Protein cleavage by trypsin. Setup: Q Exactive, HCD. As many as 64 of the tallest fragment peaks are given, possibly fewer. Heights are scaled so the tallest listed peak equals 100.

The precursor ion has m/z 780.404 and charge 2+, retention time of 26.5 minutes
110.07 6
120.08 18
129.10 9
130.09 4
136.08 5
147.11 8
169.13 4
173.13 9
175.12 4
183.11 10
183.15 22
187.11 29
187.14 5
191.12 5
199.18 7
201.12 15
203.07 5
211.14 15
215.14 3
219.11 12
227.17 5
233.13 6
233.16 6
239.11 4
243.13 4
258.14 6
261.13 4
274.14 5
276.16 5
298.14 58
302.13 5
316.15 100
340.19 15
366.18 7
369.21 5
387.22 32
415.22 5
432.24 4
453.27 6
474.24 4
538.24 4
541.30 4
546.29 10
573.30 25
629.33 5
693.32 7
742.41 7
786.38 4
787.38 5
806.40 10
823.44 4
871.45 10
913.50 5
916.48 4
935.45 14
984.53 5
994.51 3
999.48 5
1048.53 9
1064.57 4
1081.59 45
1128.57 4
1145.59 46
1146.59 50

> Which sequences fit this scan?
LSDVPLELM(ox)NGVEK [confident]

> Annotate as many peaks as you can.
y1-H2O+ = 129.10, y1-NH3+ = 130.09, y1+ = 147.11, a2+ = 173.13, b2-H2O+ = 183.11, int. PL-CO = 183.15, b2+ = 201.12, int. SD = 203.07, int. PL = 211.14, int. LE-CO = 215.14, int. LM(ox)-CO = 233.13, int. LE = 243.13, y2-H2O+ = 258.14, int. LM(ox) = 261.13, y2+ = 276.16, b3-H2O+ = 298.14, int. SDV = 302.13, b3+ = 316.15, int. PLE = 340.19, a4+ = 387.22, b4+ = 415.22, y4+ = 432.24, int. PLEL = 453.27, y10-CH4SO++ = 541.30, y5+ = 546.29, y10++ = 573.30, y6-CH4SO+ = 629.33, y6+ = 693.32, y7-CH4SO+ = 742.41, y7+ = 806.40, y8-CH4SO+ = 871.45, y8+ = 935.45, y9-CH4SO+ = 984.53, y9+ = 1048.53, y10-CH4SO+ = 1081.59, b10+ = 1128.57, y10+ = 1145.59, y10+ M+1 = 1146.59

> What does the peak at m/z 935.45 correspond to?
m/z 935.45 is labelled y8+, which refers to the last 8 residues (ELMNGVEK), charge 1+.

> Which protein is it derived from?
Phospho-2-dehydro-3-deoxyheptonate aldolase (Cthe_1795, A3DGD7, Acetivibrio thermocellus), residues 48 to 61.

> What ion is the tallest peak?
The ion observed at m/z 316.15 is b3+. It represents the first 3 residues (LSD), charge 1+.